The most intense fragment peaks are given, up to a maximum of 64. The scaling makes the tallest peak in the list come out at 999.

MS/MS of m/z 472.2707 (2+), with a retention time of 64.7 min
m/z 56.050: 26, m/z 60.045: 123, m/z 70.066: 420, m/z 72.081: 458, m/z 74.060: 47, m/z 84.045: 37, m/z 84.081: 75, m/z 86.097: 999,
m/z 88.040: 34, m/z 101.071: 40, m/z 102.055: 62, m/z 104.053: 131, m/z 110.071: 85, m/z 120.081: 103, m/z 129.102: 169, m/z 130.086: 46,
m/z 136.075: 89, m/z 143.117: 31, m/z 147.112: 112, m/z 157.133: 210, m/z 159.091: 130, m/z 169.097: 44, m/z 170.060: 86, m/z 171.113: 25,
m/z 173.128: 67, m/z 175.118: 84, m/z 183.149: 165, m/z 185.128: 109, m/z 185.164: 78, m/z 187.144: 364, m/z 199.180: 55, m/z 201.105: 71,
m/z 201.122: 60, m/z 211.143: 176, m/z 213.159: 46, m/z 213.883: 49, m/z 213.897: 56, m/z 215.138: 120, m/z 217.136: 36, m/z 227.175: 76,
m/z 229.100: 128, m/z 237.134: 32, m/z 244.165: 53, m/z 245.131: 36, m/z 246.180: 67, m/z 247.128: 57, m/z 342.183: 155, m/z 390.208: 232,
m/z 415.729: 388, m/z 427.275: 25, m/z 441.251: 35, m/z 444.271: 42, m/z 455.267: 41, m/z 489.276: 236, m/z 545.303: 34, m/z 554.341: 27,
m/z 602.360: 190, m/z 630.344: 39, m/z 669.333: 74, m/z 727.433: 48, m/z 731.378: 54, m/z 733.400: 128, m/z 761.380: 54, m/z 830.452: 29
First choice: LPMLVGASR 0.90
Modified residues: none
Elemental formula: C41H74N12O11S
Precursor error: -5.5 ppm
Bonds covered: 6 of 8
Protein match: Dihydropteroate synthase (CNAG_02786, J9VKG7)
Taxon: Cryptococcus neoformans
Measured neutral mass: 942.527 Da
Annotated peaks: 60.045 immonium S, 70.066 immonium P, 72.081 immonium V, 86.097 immonium L/I, 104.053 immonium M, 175.118 y1, 183.149 a2, 185.164 internal LV-CO, 201.105 internal PM-CO, 211.143 b2, 213.159 internal LV, 217.136 internal ML-CO, 229.100 internal PM, 245.131 internal ML, 342.183 b3, 390.208 y4, 415.729 y8++, 427.275 a4, 441.251 internal PMLV, 455.267 b4, 489.276 y5, 602.360 y6, 733.400 y7, 830.452 y8

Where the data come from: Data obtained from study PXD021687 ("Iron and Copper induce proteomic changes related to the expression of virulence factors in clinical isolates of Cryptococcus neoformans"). The sample derives from Cryptococcus neoformans VNI. Conditions of this sample: strain: clinical isolate 2807 (VNI); material: cytoplasmic protein extract of yeast cells; medium: minimal medium. Proteolysis: trypsin. Source instrument: Q Exactive HF.